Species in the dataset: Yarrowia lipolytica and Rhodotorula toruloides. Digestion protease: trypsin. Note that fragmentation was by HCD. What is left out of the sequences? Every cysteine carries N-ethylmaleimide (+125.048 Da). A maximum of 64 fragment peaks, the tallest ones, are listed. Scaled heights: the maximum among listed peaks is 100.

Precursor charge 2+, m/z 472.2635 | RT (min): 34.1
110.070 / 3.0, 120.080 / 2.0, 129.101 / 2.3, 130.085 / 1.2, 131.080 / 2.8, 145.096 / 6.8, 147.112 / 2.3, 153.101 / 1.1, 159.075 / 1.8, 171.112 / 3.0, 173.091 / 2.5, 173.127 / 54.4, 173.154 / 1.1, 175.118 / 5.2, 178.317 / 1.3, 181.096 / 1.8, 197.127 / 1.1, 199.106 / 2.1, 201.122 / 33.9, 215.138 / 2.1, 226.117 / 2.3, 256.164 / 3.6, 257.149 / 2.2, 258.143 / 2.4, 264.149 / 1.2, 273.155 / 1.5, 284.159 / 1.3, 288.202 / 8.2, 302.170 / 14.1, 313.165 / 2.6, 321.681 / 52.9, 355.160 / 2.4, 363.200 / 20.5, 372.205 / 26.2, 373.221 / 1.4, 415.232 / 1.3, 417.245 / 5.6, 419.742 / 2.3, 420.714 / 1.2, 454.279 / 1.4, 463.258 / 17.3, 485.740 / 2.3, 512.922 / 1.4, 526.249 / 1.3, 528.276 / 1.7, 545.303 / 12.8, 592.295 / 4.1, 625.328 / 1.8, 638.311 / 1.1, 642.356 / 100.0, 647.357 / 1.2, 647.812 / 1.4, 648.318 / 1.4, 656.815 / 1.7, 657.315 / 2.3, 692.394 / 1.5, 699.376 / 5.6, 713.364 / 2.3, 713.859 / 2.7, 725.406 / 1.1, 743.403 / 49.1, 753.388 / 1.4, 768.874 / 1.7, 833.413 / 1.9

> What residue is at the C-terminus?
That is arginine (R).

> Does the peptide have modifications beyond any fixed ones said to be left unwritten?
No, there is none to report.

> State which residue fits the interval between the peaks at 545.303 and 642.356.
It works out to 97.053, which fits proline (P) (residue mass 97.053).

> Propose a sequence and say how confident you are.
SLTPQEIR
Match confidence: 0.99
Other candidates: nothing close

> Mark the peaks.
ion	m/z
internal-TP-CO	171.112
a2	173.127
y1	175.118
internal-TP-H2O	181.096
internal-LT-H2O	197.127
internal-TP	199.106
b2	201.122
internal-LT	215.138
internal-PQ	226.117
y4-H2O++	264.149
y4++	273.155
b3-H2O	284.159
y2	288.202
b3	302.170
y5-NH3++	313.165
y5++	321.681
internal-PQE	355.160
y6-H2O++	363.200
y6++	372.205
y3	417.245
y7-H2O++	419.742
precursor-H2O++	463.258
y4-NH3	528.276
y4	545.303
y5-NH3	625.328
b6-H2O	638.311
y5	642.356
y6	743.403